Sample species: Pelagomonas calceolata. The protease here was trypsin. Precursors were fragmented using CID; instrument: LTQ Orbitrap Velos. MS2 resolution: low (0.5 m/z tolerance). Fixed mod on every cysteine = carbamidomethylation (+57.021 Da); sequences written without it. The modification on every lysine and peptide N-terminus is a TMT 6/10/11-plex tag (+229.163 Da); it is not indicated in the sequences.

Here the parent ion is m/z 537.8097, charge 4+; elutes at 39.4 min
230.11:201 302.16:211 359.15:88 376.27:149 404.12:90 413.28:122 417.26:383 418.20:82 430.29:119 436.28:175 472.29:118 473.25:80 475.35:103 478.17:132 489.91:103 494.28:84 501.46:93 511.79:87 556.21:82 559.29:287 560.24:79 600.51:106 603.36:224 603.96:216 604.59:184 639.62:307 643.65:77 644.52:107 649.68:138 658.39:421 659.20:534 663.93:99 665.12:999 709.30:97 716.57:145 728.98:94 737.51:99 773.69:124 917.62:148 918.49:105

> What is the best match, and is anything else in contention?
1. TVEVGRAPFETEAKR 0.99

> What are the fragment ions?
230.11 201 ?
302.16 211 y3^2
359.15 88 ?
376.27 149 ?
404.12 90 ?
413.28 122 ?
417.26 383 y5^2
418.20 82 ?
430.29 119 b2
436.28 175 b6^2
472.29 118 ?
473.25 80 ?
475.35 103 ?
478.17 132 ?
489.91 103 ?
494.28 84 ?
501.46 93 ?
511.79 87 ?
556.21 82 ?
559.29 287 b3
560.24 79 b3 isotope
600.51 106 ?
603.36 224 y3
603.96 216 y8^2
604.59 184 ?
639.62 307 y9^2
643.65 77 ?
644.52 107 ?
649.68 138 ?
658.39 421 b4 or b10^2
659.20 534 b14^3
663.93 99 ?
665.12 999 ?
709.30 97 ?
716.57 145 ?
728.98 94 ?
737.51 99 ?
773.69 124 b12^2
917.62 148 ?
918.49 105 ?

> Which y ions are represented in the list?
y3, y5, y8 and y9.